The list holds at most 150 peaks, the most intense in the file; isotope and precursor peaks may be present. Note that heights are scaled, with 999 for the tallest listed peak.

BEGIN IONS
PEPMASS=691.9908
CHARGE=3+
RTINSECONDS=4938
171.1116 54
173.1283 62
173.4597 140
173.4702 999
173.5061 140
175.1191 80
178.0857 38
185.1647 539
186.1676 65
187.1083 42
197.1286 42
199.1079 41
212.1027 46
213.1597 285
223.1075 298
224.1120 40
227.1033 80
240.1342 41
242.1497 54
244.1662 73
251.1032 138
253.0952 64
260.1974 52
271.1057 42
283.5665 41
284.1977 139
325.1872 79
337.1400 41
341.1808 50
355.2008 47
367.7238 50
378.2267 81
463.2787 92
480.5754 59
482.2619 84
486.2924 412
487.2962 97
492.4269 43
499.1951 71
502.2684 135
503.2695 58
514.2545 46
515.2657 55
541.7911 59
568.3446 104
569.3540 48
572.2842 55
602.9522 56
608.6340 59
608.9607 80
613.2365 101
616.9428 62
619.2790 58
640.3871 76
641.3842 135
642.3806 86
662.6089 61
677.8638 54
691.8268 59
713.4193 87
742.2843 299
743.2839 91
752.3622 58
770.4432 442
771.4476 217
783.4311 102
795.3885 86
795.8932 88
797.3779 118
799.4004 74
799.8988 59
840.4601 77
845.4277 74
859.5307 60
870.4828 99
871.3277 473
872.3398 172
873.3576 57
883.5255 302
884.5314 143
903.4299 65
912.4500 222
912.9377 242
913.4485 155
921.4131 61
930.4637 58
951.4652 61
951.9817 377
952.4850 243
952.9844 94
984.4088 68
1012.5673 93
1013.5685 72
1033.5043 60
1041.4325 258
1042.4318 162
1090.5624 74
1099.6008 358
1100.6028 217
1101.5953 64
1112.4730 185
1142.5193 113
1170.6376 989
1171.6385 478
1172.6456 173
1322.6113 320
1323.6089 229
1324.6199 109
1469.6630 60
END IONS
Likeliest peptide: YSPEKFPLAGLEENYC[Carboxymethyl]R, near certain, 99%
PTMs: carboxymethylation on C16; Molecular formula: C93H136N22O30S; Error: -0.4 ppm; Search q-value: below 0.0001; Measured neutral mass: 2072.951 Da
Assigned peaks: 175.1191: y1, 499.1951: y3, 613.2365: y4, 742.2843: y5, 871.3277: y6, 984.4088: y7, 1041.4325: y8, 1112.4730: y9, 1322.6113: y11, 1469.6630: y12, 799.4004: y13++, 912.4500: y15++, 251.1032: b2, 752.3622: b6, 1090.5624: b10, 903.4299: y15-H2O++, 223.1075: a2, 242.1497: int(LAG), 355.2008: int(PEK), 502.2684: int(PEKF), 224.1120: a2 13C, 503.2695: int(PEKF) 13C, 743.2839: y5 13C, 799.8988: y13++ 13C, 1042.4318: y8 13C, 1323.6089: y11 13C, 1324.6199: y11 13C2

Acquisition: Derived from Sus scrofa. The study compares the proteomes of decellularized extracellular matrix (dECM) biomaterials from two porcine tissue sources. Native vocal fold tissue, vocal fold dECM, and a commercial small intestinal submucosa dECM were each analysed in six runs. Conditions of this sample: material: vocal fold; treatment: native (not decellularized). The proteins had been digested by trypsin. MS/MS acquired on Orbitrap Fusion.